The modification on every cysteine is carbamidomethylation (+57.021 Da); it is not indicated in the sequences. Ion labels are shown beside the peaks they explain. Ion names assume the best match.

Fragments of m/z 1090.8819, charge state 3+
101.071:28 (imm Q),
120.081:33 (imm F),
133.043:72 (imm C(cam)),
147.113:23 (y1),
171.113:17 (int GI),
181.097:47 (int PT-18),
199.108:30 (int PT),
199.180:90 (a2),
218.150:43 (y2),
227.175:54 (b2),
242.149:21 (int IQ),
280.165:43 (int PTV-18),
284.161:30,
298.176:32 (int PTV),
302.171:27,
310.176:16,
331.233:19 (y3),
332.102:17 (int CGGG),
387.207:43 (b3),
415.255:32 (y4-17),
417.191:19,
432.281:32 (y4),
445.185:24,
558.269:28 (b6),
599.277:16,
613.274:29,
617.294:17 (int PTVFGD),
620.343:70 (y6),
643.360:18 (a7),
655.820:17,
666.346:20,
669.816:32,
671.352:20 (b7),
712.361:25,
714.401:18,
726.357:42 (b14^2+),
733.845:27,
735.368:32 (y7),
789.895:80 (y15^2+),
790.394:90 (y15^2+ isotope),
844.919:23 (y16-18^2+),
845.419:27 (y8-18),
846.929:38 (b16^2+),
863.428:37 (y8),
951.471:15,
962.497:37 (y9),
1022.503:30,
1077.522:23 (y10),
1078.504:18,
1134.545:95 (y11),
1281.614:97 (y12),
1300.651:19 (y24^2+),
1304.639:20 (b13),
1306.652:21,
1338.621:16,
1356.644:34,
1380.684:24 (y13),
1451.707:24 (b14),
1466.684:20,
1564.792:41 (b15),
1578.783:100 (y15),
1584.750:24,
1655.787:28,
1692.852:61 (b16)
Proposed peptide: LLCGGGIAADRGYFIQPTVFGDVQDGMTIAK (99%)
PTMs: only the fixed ones
Monoisotopic mass: 3269.6213 Da
Precursor error: +0.8 ppm
Matched intensity: 78%
Cleavages seen: 20 of 30
Measured neutral mass: 3269.624 Da
Order not shown by the fragments: A8-Y13, P17-T18, G26-M27

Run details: Sample: Homo sapiens. Sample conditions: method: Q Exactive, LC-MS/MS. The protease used was trypsin. Precursor fragmentation: HCD.